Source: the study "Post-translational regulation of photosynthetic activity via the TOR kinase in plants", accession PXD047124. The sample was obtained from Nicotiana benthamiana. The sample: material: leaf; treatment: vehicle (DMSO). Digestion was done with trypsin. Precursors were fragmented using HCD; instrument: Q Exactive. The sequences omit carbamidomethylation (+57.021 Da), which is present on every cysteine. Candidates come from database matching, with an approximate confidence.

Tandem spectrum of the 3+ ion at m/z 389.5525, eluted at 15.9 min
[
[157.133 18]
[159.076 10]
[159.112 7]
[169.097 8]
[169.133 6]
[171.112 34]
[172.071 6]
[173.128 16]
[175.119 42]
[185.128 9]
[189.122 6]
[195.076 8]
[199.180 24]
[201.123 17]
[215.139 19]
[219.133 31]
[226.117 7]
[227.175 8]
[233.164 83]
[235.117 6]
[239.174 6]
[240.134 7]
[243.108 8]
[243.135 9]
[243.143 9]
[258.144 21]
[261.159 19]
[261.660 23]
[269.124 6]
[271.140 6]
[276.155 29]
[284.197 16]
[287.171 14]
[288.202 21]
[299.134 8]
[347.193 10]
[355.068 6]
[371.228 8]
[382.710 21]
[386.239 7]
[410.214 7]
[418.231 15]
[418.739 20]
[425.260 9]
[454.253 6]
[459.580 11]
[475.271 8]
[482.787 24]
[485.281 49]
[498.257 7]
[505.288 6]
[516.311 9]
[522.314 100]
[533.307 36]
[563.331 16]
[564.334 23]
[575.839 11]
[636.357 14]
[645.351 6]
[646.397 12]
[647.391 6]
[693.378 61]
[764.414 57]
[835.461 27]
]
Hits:
- FLAAAGNPHIR [secure, 99%]
Modifications: none
Molecular formula: C53H83N17O13
Theoretical neutral mass: 1165.6356 Da
Error: +0.0 ppm
Bond coverage: 9 of 10
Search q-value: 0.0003
Order taken from the database: F1-L2
Peaks accounted for: 522.31 [y4], 233.16 [a2], 693.38 [y6], 764.41 [y7], 175.12 [y1], 261.66 [y4(2+)], 382.71 [y7(2+)], 288.20 [y2], 261.16 [b2], 157.13 [internal-LA-28], 418.23 [y8(2+)], 636.36 [y5], 347.19 [y6(2+)], 185.13 [internal-LA], 425.26 [y3], 243.11 [internal-AGN], 172.07 [internal-GN], 505.29 [y4-17], 235.12 [internal-PH], 269.12 [internal-GNP], 271.14 [internal-AAAG]